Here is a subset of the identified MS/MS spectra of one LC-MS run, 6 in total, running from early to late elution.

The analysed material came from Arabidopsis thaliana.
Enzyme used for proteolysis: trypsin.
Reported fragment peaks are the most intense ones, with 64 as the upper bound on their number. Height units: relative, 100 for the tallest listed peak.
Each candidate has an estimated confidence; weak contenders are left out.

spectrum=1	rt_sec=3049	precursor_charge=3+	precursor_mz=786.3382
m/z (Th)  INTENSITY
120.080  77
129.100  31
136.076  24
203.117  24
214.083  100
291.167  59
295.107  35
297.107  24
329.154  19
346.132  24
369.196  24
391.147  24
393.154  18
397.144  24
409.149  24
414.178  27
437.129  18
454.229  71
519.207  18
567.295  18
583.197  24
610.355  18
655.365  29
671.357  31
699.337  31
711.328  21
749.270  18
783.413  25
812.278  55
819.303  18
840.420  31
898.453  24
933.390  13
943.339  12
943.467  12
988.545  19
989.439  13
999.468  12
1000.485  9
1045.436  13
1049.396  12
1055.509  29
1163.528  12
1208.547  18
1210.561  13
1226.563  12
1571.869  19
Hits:
1. FM(+15.99)C(+57.02)QGGDFTAGNGTGGESIYGSK, probable
Calculated monoisotopic mass: 2355.9736 Da
Backbone bonds with an ion: 8 of 22
Peaks accounted for:
imm(F)	120.080
imm(Y)	136.076
y3	291.167
b2	295.107
b3-CH4SO	391.147
b3-H2O	437.129
y4	454.229
b4	583.197
b7	812.278
y8	840.420
y11	1055.509
y13-H2O	1208.547
y13	1226.563

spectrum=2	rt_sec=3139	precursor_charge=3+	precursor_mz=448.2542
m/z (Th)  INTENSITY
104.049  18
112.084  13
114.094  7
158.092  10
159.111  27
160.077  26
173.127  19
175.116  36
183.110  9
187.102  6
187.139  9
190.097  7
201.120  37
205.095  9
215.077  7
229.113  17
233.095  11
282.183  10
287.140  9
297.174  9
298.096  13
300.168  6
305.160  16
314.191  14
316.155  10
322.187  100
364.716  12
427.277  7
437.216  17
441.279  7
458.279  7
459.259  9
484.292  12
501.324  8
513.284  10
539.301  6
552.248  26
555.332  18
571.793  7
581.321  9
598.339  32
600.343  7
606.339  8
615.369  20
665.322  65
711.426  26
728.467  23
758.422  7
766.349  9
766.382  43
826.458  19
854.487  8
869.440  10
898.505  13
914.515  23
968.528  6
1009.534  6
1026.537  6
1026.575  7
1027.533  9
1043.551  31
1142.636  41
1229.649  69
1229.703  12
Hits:
1. LSVEADINGLRR, confident
Calculated monoisotopic mass: 1341.7365 Da
Backbone bonds with an ion: 7 of 11
Species: Homo sapiens
Peaks accounted for:
y1-NH3	158.092
a2	173.127
y1	175.116
b2-H2O	183.110
b2	201.120
b3-H2O	282.183
y2-NH3	314.191
y3-NH3	427.277
y4-NH3	484.292
y4	501.324
y9-H2O++	513.284
y5-NH3	598.339
y11-H2O++	606.339
y5	615.369
y6-NH3	711.426
y7-NH3	826.458
y8	914.515
y9-NH3	1026.537
y9	1043.551
y10	1142.636
y11	1229.649

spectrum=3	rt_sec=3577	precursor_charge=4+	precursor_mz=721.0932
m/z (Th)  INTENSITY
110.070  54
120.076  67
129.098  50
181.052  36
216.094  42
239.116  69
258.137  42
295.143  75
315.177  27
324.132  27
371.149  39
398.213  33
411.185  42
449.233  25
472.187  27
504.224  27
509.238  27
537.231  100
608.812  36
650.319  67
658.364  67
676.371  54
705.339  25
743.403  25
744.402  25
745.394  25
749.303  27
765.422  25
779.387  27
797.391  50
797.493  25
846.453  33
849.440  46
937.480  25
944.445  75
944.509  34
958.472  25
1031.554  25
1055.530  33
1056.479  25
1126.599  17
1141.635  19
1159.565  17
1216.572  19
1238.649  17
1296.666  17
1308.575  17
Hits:
1. HTGPGILSM(+15.99)ANSGPNTNGSQFFIC(+57.02)TEK, probable
Calculated monoisotopic mass: 2880.3171 Da
Backbone bonds with an ion: 8 of 26
Species: Arabidopsis thaliana
Peaks accounted for:
imm(H)	110.070
b2	239.116
y4	537.231
y5	650.319
b7-H2O	658.364
b7	676.371
b8-H2O	745.394
y6-H2O	779.387
y6	797.391
b9-CH4SO	846.453
y7	944.445
y9	1159.565
y10	1216.572

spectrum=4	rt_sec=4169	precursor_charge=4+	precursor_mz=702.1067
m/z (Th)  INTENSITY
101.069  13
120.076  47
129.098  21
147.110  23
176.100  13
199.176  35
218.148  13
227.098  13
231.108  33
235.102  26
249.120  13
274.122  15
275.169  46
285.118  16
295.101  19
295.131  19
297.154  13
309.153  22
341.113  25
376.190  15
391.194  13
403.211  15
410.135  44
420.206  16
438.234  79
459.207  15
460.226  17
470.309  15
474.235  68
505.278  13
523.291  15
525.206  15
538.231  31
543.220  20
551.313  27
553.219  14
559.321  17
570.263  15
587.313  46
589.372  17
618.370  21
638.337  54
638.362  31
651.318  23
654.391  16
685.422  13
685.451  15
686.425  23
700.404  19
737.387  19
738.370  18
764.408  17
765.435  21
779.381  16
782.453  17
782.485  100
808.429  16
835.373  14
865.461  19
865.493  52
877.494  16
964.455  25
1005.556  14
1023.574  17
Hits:
1. IIKDFM(+15.99)IQGGDFTEGNGTGGISIYGAK, probable
Calculated monoisotopic mass: 2804.3691 Da
Backbone bonds with an ion: 10 of 26
Peaks accounted for:
y1	147.110
y2	218.148
y3	275.169
y4	438.234
y5	551.313
y6	638.362
b6-CH4SO	700.404
b6	764.408
y17-NH3++	835.373
y9	865.493
b7	877.494
b8	1005.556

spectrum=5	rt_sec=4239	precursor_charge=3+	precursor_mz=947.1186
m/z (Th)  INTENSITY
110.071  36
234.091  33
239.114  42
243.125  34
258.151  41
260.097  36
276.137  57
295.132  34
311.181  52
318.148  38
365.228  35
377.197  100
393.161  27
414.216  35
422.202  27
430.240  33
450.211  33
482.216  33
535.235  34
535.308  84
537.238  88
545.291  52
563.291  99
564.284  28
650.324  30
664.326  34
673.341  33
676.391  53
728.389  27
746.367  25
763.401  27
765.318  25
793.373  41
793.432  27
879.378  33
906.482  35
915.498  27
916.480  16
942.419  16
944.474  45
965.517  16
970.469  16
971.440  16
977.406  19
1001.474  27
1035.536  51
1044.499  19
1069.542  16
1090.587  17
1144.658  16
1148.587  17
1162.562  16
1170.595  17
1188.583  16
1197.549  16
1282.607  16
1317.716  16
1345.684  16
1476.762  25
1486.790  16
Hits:
1. HTGPGILSM(+15.99)ANAGANTNGSQFFIC(+57.02)TEK, probable
Calculated monoisotopic mass: 2838.3065 Da
Backbone bonds with an ion: 9 of 26
Species: Arabidopsis thaliana
Peaks accounted for:
imm(H)	110.071
b2	239.114
y3	377.197
b5	450.211
y4	537.238
b6-H2O	545.291
b6	563.291
y5	650.324
b7	676.391
b16-H2O++	746.367
b8	763.401
b25++	1282.607

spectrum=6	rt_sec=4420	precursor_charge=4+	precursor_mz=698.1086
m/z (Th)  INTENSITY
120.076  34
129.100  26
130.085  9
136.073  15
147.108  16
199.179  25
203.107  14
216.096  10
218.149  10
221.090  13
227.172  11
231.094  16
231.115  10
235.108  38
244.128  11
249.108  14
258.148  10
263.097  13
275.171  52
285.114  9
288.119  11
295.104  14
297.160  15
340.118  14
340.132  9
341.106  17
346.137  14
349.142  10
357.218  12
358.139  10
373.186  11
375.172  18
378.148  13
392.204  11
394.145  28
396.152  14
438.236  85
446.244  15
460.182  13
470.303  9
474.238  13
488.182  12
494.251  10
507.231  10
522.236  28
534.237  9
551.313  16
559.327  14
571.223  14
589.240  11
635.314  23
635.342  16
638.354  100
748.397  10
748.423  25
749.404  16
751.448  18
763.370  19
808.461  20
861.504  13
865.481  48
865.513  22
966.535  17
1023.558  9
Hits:
1. IIKDFMIQGGDFTEGNGTGGISIYGAK, confident
Calculated monoisotopic mass: 2788.3742 Da
Backbone bonds with an ion: 14 of 26
Peaks accounted for:
y1-NH3	130.085
imm(Y)	136.073
a2	199.179
y2	218.149
b2	227.172
int. KD	244.128
y3-NH3	258.148
y3	275.171
int. TEG	288.119
int. QGGD	358.139
int. FMI	392.204
int. DFM	394.145
y4	438.236
b4	470.303
int. DFMI	507.231
y5	551.313
y6	638.354
b6	748.397
y7	751.448
y8	808.461
b7	861.504
y9	865.481
y10	966.535
y11	1023.558